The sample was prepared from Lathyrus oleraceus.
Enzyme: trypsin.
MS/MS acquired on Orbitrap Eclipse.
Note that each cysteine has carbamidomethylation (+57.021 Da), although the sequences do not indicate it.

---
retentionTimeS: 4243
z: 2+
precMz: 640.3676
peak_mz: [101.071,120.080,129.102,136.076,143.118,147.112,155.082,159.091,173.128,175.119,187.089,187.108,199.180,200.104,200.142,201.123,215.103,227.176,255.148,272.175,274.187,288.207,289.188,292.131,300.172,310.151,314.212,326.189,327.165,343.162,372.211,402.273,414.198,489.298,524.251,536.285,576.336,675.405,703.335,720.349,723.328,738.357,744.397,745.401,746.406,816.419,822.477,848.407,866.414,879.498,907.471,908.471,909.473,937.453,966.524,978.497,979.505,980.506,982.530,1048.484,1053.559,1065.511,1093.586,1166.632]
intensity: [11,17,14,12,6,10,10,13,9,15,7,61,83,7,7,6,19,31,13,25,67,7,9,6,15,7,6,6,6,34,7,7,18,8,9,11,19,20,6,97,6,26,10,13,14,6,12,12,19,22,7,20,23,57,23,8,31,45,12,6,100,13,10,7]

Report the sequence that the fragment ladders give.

The precursor ion at m/z 640.3676 carries charge 2+, so its neutral mass is 1278.721 Da.

y series read C-terminus first; origin at water plus a proton (19.018):
y1 147.112: +128.094 = K
y3 289.188: +142.076 = a mass that would fit A + A
y4 402.273: +113.085 = L/I
y5 489.298: +87.025 = S
y6 576.336: +87.038 = S
y7 675.405: +99.069 = V
y8 822.477: +147.072 = F
y9 879.498: +57.021 = G
y10 966.524: +87.026 = S
y11 1053.559: +87.035 = S
y12 1166.632: +113.073 = L/I
Remainder from the last y ion to MH+: 113.10 = L/I

The b ladder begins at 1.007 (a proton) and is read from the N-terminus:
b2 227.176: +226.169 = a mass that would fit L/I + L/I
b3 314.212: +87.036 = S

Combined: LLSSGFVSSL[142.076 Da]K. These steps give only the mass of each gap. L stands for leucine or isoleucine, which have the same mass.

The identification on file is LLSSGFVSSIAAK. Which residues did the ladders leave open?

- AA: calculated 142.074, observed 142.076
Peptide mass: 1278.718 Da (calculated).

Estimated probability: 99%
Peak labels:
- 120.080: immonium F
- 129.102: y1-H2O
- 147.112: y1
- 199.180: a2
- 201.123: y2-NH3
- 227.176: b2
- 289.188: y3
- 292.131: internal SGF
- 314.212: b3
- 402.273: y4
- 489.298: y5
- 576.336: y6
- 675.405: y7
- 822.477: y8
- 879.498: y9
- 966.524: y10
- 1053.559: y11
- 1166.632: y12